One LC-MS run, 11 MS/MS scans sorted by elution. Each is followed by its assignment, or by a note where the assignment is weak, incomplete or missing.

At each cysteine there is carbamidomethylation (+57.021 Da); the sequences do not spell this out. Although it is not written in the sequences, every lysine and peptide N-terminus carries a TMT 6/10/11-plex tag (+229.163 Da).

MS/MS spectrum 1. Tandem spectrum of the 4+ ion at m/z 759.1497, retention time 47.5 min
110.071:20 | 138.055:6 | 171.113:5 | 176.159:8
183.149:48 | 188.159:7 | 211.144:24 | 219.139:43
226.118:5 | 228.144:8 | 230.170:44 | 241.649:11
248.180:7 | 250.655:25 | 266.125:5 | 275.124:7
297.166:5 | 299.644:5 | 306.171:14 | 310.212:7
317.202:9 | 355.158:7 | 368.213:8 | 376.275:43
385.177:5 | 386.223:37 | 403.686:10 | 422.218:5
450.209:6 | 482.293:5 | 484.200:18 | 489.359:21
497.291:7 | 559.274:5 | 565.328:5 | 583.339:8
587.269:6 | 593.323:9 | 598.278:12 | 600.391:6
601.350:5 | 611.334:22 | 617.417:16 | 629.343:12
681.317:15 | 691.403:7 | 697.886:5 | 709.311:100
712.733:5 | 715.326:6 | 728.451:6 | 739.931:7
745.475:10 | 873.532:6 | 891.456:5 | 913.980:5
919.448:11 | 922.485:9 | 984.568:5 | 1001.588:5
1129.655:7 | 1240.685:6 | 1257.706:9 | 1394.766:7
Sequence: SS(ph)PQPLVATPSQHHQQQQQQIK, high
Monoisotopic mass: 3032.5599 Da; Protein's organism: Homo sapiens
What each peak is:
110.071,immonium H
171.113,int(VA)
183.149,int(PL-CO)
211.144,int(PL)
226.118,int(PQ)
230.170,cleaved tag
266.125,int(QH)
275.124,int(HH)
310.212,int(PLV)
317.202,b1
376.275,y1
386.223,b2-H3PO4
450.209,int(PSQH)
482.293,int(PLVAT)
484.200,b2
489.359,y2
565.328,y7^2+
587.269,int(PSQHH)
600.391,y3-NH3
611.334,b4-H3PO4
617.417,y3
681.317,a4
697.886,y9^2+
709.311,b4
715.326,int(PSQHHQ)
728.451,y4-NH3
745.475,y4
873.532,y5
891.456,a6
913.980,y13-NH3^2+
919.448,b6
922.485,y13^2+
984.568,y6-NH3
1001.588,y6
1129.655,y7
1240.685,y8-NH3
1257.706,y8
1394.766,y9

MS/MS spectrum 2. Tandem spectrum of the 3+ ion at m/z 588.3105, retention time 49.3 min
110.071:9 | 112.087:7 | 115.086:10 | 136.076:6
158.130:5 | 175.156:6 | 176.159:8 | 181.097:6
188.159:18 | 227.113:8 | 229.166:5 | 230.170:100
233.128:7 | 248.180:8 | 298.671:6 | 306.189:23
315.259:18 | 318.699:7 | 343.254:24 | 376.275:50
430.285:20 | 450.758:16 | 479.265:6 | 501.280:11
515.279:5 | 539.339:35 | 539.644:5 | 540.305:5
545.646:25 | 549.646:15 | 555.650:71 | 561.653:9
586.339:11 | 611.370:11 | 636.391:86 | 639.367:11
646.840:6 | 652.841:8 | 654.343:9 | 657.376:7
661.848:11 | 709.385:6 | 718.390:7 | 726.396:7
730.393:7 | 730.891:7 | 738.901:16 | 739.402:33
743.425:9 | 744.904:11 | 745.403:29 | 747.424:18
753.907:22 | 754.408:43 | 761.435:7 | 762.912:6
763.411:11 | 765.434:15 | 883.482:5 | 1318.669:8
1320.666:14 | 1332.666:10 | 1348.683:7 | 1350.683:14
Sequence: LSSS(ph)ASREPYK, low; alternatively LSS(ph)SASREPYK, very low
Protein's organism: Homo sapiens
What each peak is (best match):
112.087,immonium R-NH3
136.076,immonium Y
230.170,cleaved tag
315.259,a1
318.699,y3^2+
343.254,b1
376.275,y1
430.285,b2
450.758,b7-H3PO4^2+
515.279,b8-H3PO4^2+
539.339,y2
540.305,y7^2+
555.650,prec-H3PO4^3+
586.339,b4-H3PO4
636.391,y3
657.376,b5-H3PO4
661.848,y10-H3PO4^2+
747.424,y4-H2O
765.434,y4

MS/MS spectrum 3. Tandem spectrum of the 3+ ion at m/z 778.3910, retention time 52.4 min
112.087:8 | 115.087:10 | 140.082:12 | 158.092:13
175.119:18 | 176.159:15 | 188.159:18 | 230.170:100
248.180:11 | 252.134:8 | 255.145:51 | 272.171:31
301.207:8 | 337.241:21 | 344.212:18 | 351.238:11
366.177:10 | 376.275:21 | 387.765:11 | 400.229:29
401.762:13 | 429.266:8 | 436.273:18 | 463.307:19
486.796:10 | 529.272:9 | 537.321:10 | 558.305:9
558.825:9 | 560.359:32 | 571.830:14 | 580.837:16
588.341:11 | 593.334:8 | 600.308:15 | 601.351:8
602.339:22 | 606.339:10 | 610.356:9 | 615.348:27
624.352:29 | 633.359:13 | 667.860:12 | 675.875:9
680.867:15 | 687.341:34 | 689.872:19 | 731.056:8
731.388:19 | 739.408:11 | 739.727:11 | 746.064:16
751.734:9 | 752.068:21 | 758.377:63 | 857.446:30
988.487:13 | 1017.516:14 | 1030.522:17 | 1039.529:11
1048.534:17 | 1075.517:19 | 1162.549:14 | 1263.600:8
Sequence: NKTS(ph)TTSSMVASAEQPR, fairly high
Monoisotopic mass: 2332.1500 Da
What each peak is:
112.087,immonium R-NH3
158.092,y1-NH3
175.119,y1
230.170,cleaved tag
255.145,y2-NH3
272.171,y2
344.212,b1
351.238,b2^2+
400.229,y3
401.762,b3^2+
436.273,b4-H3PO4^2+
486.796,b5-H3PO4^2+
529.272,y4
537.321,b6-H3PO4^2+
580.837,b7-H3PO4^2+
600.308,y5
624.352,b8-H3PO4^2+
687.341,y6
689.872,b9-H3PO4^2+
739.408,b10-H3PO4^2+
758.377,y7
857.446,y8
988.487,y9
1075.517,y10
1162.549,y11
1263.600,y12

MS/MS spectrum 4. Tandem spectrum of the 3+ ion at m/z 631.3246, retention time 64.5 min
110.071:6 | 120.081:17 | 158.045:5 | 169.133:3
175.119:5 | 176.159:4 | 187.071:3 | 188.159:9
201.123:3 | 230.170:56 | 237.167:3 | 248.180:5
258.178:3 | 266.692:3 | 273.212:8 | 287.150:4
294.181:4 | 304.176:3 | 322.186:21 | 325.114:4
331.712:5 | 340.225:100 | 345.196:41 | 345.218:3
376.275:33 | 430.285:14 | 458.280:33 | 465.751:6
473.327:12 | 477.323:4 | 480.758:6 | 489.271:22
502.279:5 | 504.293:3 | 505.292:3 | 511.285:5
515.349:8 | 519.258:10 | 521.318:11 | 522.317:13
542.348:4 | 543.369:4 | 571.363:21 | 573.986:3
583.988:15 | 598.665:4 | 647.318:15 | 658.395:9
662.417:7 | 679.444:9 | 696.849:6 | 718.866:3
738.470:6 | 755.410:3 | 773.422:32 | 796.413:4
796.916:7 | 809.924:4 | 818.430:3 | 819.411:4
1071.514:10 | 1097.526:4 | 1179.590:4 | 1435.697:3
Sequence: DIISDTS(ph)GDFRK, low; alternatively DIISDT(ph)SGDFRK, very low
What each peak is (best match):
120.081,immonium F
201.123,int(IS)
230.170,cleaved tag
258.178,y2-NH3^2+
266.692,y2^2+
304.176,int(FR)
331.712,y3-NH3^2+
340.225,y3^2+
345.196,b1
376.275,y1
430.285,a2
458.280,b2
511.285,y7-H3PO4^2+
515.349,y2-NH3
543.369,a3
571.363,b3
598.665,prec-H3PO4^3+
658.395,b4
662.417,y3-NH3
679.444,y3
755.410,b5-H2O
773.422,b5

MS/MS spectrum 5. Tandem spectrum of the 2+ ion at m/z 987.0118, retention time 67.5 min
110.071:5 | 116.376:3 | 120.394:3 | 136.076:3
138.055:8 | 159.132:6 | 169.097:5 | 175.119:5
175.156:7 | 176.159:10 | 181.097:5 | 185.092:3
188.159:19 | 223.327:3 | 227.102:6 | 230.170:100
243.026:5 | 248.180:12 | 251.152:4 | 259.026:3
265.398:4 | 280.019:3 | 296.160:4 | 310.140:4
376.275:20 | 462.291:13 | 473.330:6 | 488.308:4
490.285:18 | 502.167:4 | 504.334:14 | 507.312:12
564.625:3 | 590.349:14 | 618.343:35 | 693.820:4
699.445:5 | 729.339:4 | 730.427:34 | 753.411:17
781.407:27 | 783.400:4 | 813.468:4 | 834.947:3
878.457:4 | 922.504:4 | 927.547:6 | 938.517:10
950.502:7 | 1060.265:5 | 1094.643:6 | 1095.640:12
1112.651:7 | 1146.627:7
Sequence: PYQYPALT(ph)PEQK, high
Monoisotopic mass: 1972.0113 Da; Protein's organism: Homo sapiens
What each peak is:
136.076,immonium Y
230.170,cleaved tag
376.275,y1
462.291,a2
490.285,b2
504.334,y2
590.349,a3
618.343,b3
730.427,y4
753.411,a4
781.407,b4
813.468,y5-H3PO4
878.457,b5
1094.643,y8-H3PO4

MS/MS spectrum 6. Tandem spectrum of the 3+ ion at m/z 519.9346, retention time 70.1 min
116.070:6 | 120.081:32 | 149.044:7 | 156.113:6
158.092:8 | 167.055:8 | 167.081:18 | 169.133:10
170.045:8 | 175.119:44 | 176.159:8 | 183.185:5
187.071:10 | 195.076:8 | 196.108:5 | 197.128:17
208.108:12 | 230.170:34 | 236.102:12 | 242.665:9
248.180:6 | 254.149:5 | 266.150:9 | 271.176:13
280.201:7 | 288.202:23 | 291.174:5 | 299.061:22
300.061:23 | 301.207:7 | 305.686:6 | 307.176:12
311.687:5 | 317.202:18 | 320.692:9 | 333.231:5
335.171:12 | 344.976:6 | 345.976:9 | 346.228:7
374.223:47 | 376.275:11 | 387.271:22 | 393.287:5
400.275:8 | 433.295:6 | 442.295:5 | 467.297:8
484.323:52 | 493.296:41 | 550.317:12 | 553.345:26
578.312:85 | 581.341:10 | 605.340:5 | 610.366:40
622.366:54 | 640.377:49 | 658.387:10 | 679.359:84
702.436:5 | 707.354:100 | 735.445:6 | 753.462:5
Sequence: SGFGEISS(ph)PVIR, fairly high
Monoisotopic mass: 1556.7803 Da; Protein's organism: Homo sapiens
What each peak is:
120.081,immonium F
158.092,y1-NH3
169.133,int(PV-CO)
175.119,y1
187.071,int(GE)
197.128,int(PV)
230.170,cleaved tag
242.665,y4^2+
271.176,y2-NH3
288.202,y2
317.202,b1
320.692,y6-H3PO4^2+
346.228,a2
374.223,b2
387.271,y3
467.297,y4-NH3
484.323,y4
493.296,a3
550.317,a4
553.345,y5-H3PO4
578.312,b4
640.377,y6-H3PO4
679.359,a5
707.354,b5
753.462,y7-H3PO4

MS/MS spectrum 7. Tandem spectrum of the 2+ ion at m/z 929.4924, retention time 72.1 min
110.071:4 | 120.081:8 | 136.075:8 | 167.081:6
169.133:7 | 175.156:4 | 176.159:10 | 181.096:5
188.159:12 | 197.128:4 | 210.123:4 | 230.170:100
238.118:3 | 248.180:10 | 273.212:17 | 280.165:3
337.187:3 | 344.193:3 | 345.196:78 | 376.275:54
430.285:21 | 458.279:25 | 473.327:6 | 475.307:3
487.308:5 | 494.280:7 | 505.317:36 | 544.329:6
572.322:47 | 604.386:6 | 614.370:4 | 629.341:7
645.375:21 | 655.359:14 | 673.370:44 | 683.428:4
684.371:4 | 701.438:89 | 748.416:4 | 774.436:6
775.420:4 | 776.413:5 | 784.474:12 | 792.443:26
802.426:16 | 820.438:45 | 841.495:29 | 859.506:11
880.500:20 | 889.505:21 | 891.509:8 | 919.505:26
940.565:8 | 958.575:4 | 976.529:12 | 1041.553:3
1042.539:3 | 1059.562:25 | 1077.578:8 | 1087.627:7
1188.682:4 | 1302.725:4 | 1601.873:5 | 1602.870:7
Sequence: DINTFVGT(ph)PVEK, high
Monoisotopic mass: 1856.9691 Da; Protein's organism: Homo sapiens
What each peak is:
120.081,immonium F
169.133,int(PV-CO)
197.128,int(PV)
230.170,cleaved tag
345.196,b1
376.275,y1
430.285,a2
458.279,b2
487.308,y2-H2O
505.317,y2
544.329,a3
572.322,b3
604.386,y3
645.375,a4
655.359,b4-H2O
673.370,b4
683.428,y4-H2O
701.438,y4
784.474,y5-H3PO4
792.443,a5
802.426,b5-H2O
820.438,b5
841.495,y6-H3PO4
880.500,prec-H3PO4^2+
891.509,a6
919.505,b6
940.565,y7-H3PO4
976.529,b7
1059.562,b8-H3PO4
1087.627,y8-H3PO4
1188.682,y9-H3PO4
1302.725,y10-H3PO4

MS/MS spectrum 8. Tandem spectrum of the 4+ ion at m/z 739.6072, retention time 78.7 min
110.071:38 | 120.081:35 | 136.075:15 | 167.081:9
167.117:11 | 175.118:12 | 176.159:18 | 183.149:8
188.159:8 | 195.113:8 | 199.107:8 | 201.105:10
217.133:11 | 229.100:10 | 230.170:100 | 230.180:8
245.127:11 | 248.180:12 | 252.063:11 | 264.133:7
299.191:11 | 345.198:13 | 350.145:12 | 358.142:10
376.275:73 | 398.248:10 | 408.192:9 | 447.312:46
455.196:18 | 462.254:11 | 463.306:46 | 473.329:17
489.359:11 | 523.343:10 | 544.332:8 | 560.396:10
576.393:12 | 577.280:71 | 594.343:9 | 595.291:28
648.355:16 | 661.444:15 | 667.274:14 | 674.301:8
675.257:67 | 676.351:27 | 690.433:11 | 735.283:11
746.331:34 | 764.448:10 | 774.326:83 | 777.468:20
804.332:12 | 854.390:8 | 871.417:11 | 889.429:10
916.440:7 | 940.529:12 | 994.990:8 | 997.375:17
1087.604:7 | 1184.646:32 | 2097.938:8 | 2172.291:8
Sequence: S(ph)YDVPPPPMEPDHPFYSNISK, high
Monoisotopic mass: 2954.3967 Da
What each peak is:
110.071,immonium H
120.081,immonium F
136.075,immonium Y
167.117,int(PP-CO)
195.113,int(PP)
201.105,int(PM-CO)
217.133,int(PF-CO)
229.100,int(PM)
230.170,cleaved tag
245.127,int(PF)
350.145,int(PDH)
358.142,int(PME)
376.275,y1
408.192,int(PFY)
455.196,int(PPME)
462.254,b2-H3PO4
463.306,y2
576.393,y3
577.280,b3-H3PO4
667.274,int(PPMEPD)
675.257,b3
676.351,b4-H3PO4
690.433,y4
746.331,a4
774.326,b4
777.468,y5
940.529,y6
1087.604,y7
1184.646,y8

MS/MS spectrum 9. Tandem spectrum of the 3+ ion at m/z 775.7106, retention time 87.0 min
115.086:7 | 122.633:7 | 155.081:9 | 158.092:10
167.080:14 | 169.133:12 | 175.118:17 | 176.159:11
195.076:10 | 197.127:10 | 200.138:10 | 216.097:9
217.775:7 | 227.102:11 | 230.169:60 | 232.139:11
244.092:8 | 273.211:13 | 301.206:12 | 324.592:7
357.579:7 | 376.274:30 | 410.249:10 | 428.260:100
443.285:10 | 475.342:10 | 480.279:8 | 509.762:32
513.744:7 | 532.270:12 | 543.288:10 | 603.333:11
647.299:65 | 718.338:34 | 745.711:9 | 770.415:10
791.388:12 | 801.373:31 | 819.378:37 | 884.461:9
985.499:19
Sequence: ACADATLS(ph)QITNNIDPVGR, fairly high
Monoisotopic mass: 2324.1035 Da; Protein's organism: Homo sapiens
What each peak is:
158.092,y1-NH3
169.133,int(PV-CO)
175.118,y1
197.127,int(PV)
216.097,int(TN)
230.169,cleaved tag
232.139,y2
273.211,a1
301.206,b1
410.249,y4-H2O
428.260,y4
532.270,b3
543.288,y5
647.299,b4
718.338,b5
770.415,y7
791.388,a6
801.373,b6-H2O
819.378,b6
884.461,y8
985.499,y9

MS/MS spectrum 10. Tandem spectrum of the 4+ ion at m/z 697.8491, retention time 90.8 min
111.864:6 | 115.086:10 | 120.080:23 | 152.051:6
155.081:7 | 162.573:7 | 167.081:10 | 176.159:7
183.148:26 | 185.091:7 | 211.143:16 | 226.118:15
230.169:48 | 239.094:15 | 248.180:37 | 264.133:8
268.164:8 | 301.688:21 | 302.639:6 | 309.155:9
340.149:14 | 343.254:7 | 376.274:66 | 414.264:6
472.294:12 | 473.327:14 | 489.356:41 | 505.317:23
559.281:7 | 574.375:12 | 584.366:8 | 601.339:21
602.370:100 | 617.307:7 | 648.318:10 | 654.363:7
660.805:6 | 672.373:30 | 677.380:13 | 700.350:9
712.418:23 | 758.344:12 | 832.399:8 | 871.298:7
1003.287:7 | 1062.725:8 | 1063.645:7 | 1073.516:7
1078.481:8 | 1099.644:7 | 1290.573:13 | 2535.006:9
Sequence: IEEAM(ox)DGSET(ph)PQLFTVLPEK, medium; alternatively IEEAM(ox)DGSETPQLFT(ph)VLPEK, very low; alternatively IEEAM(ox)DGS(ph)ETPQLFTVLPEK, very low
Protein's organism: Homo sapiens
What each peak is (best match):
120.080,immonium F
183.148,int(LP-CO)
211.143,int(LP)
226.118,int(PQ)
230.169,cleaved tag
301.688,y3^2+
343.254,b1
376.274,y1
472.294,b2
505.317,y2
584.366,y3-H2O
601.339,b3
602.370,y3
654.363,b4-H2O
672.373,b4
1078.481,b8
1290.573,b10-H3PO4

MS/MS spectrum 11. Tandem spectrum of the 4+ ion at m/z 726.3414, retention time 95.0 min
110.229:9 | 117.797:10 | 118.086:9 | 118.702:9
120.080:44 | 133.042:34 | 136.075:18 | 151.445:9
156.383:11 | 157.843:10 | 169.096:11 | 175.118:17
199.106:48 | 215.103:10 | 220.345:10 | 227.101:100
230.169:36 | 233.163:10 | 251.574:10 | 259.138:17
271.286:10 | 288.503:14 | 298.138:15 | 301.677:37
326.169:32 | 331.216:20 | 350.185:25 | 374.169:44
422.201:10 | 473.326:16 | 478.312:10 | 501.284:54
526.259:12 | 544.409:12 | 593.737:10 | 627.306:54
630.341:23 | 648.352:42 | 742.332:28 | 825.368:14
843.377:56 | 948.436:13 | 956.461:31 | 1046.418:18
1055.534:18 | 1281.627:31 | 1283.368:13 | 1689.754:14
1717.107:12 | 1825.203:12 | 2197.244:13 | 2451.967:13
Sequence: TS(ph)TFCGTPEFLAPEVLTDTSYTR, low; alternatively TST(ph)FCGTPEFLAPEVLTDTSYTR, very low
Protein's organism: Homo sapiens
What each peak is (best match):
120.080,immonium F
133.042,immonium C(cam)
136.075,immonium Y
169.096,int(AP)
175.118,y1
199.106,int(TP)
227.101,int(PE)
230.169,cleaved tag
259.138,y2-NH3
298.138,int(APE)
326.169,int(PEV)
331.216,b1
374.169,int(PEF)
501.284,b3-H3PO4
526.259,y4
627.306,y5
648.352,b4-H3PO4
742.332,y6
825.368,y7-H2O
843.377,y7
956.461,y8
1046.418,b7-H2O
1055.534,y9
1281.627,y11

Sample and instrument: The biological material was derived from Homo sapiens. Experimental condition: material: biliary tract cancer cells; strain: KKU-213; time: 30 min; extract: Fe(III)-IMAC phosphopeptide enrichment. enzyme=trypsin. Spectra from Q Exactive.